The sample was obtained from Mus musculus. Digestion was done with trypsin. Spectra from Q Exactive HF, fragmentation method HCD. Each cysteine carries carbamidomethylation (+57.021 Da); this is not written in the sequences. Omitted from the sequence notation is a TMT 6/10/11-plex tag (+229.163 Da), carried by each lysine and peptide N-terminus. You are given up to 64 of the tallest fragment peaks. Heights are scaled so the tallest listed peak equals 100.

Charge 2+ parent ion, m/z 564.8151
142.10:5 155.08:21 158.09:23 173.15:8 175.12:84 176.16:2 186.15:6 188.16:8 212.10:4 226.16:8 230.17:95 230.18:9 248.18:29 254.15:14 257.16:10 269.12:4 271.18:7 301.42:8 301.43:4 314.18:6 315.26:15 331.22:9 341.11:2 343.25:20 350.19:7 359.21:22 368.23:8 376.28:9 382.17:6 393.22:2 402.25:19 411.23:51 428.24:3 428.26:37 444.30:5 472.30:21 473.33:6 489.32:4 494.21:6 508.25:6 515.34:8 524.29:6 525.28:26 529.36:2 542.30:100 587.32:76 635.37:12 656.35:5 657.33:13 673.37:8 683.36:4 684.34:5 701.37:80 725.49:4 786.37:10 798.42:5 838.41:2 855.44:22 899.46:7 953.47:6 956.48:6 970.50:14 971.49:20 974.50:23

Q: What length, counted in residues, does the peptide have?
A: Number of residues: 8.

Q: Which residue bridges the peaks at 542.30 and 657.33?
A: The difference is 115.03, which corresponds to aspartate (D), residue mass 115.03.

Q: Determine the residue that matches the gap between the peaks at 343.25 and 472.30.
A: The gap is 129.05, which matches glutamate (E), residue mass 129.04.

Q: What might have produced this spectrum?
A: LEDNPGVR
Match confidence: very high

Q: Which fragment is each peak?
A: y1 (175.12), y4 (428.26), y5 (542.30), y6 (657.33), y7 (786.37), b1 (343.25), b2 (472.30), b3 (587.32), b4 (701.37), b5 (798.42), b6 (855.44), y1-NH3 (158.09), y2-NH3 (257.16), y3-NH3 (314.18), y4-NH3 (411.23), y5-NH3 (525.28), b4-H2O (683.36), b4-NH3 (684.34), b6-NH3 (838.41), a1 (315.26), a2 (444.30), a4 (673.37), int PG (155.08), int NP (212.10), int PGV (254.15), int NPG (269.12), tag ion (230.17)